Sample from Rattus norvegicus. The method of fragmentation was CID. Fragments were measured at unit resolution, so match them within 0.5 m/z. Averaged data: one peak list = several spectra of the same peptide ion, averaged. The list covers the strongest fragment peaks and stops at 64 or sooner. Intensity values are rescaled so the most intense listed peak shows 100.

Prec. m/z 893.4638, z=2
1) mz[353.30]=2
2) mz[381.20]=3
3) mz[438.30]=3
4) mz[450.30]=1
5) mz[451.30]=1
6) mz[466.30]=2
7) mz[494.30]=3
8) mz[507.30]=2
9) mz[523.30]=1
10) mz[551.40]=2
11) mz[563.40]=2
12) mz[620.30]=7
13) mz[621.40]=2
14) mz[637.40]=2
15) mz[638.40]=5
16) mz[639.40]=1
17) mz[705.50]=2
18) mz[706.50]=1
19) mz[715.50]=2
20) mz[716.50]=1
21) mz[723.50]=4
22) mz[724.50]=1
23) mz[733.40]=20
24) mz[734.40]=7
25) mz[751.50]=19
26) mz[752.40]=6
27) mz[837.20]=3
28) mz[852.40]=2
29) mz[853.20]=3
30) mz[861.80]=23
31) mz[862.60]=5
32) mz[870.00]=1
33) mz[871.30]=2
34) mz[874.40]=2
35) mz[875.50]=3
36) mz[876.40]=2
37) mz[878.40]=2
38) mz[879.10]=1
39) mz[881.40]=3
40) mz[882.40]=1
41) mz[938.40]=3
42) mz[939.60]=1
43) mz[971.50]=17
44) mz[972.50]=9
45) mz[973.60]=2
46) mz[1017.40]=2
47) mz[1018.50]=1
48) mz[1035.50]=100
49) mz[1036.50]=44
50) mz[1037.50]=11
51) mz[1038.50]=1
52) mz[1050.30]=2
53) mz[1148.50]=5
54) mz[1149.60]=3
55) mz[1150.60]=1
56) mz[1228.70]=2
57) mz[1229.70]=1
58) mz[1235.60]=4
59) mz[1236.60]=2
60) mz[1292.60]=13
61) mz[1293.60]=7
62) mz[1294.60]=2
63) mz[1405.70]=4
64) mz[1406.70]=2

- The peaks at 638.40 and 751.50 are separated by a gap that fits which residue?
  The difference is 113.10, which corresponds to leucine or isoleucine (L/I), residue mass 113.08.

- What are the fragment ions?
  353.30: a4
381.20: b4
494.30: b5
638.40: b7
639.40: b7 M+1
723.50: a8
733.40: b8-H2O
734.40: b8-H2O M+1
751.50: b8
752.40: b8 M+1
881.40: y7
882.40: y7 M+1
938.40: y8
939.60: y8 M+1
1035.50: y9
1036.50: y9 M+1
1148.50: y10
1235.60: y11
1236.60: y11 M+1
1292.60: y12
1293.60: y12 M+1
1405.70: y13
1406.70: y13 M+1

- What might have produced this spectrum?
  #1 LPGLIGSIPGPFGEEM(ox)R, firm

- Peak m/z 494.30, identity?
  m/z 494.30 is identified as b5, representing the first 5 residues (LPGLI), charge 1+.

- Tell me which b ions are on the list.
  b4, b5, b7 and b8.

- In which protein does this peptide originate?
  Acid ceramidase (Asah1, Q6P7S1), residues 100 to 116.

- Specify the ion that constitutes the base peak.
  The peak at m/z 1035.50 is y9: the last 9 residues (PGPFGEEMR), charge 1+.